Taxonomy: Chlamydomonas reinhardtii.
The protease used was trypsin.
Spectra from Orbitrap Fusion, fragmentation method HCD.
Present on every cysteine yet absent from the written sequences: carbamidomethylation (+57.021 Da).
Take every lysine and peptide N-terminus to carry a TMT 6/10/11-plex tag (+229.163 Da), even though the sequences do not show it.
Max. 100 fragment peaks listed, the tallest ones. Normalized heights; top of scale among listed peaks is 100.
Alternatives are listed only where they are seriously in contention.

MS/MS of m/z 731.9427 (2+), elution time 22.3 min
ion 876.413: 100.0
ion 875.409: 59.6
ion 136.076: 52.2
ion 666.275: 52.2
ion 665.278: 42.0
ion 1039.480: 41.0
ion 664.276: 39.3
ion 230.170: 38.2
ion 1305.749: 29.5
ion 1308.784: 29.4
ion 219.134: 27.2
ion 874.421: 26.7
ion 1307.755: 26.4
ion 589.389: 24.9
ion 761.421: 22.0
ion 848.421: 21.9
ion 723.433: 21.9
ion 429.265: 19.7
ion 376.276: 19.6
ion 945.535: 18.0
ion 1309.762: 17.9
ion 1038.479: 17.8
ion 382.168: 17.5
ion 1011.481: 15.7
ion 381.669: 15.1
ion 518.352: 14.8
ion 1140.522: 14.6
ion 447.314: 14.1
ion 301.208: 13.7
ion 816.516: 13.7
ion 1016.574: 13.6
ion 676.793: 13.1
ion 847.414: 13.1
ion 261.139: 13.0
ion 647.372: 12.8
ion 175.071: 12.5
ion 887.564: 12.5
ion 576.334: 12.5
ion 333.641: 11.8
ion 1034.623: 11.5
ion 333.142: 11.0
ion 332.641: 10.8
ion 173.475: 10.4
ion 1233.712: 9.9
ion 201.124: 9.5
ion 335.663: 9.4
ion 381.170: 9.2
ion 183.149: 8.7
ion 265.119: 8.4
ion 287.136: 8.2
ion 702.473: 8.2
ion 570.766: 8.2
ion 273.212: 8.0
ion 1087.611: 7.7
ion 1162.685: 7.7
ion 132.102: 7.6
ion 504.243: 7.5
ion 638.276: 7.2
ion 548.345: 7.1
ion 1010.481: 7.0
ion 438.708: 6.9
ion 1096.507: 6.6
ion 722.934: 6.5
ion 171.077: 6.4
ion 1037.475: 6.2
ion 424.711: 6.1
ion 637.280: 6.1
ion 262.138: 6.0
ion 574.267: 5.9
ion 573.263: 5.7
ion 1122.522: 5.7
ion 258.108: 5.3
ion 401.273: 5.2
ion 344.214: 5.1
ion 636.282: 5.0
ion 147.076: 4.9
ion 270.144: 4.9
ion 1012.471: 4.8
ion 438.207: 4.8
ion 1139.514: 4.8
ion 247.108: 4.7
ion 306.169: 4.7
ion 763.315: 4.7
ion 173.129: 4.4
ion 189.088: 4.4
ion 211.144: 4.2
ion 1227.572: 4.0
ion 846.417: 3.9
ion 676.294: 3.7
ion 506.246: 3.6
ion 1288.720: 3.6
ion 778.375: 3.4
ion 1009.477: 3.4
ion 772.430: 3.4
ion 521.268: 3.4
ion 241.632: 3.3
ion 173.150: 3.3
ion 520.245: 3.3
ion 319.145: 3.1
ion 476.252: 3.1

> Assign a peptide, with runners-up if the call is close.
AQFANIAAAK (0.99)

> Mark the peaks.
whole tag	230.17
a1+	273.21
b1+	301.21
y1+	376.28
a2+	401.27
b2+	429.27
y2+	447.31
y3+	518.35
a3+	548.35
b3+	576.33
y4+	589.39
b4+	647.37
y5+	702.47
precursor-H2O++	722.93
precursor-NH3++	723.43
b5+	761.42
y6+	816.52
b7+	945.54
b8+	1016.57
y8+	1034.62
b9+	1087.61
y9+	1162.69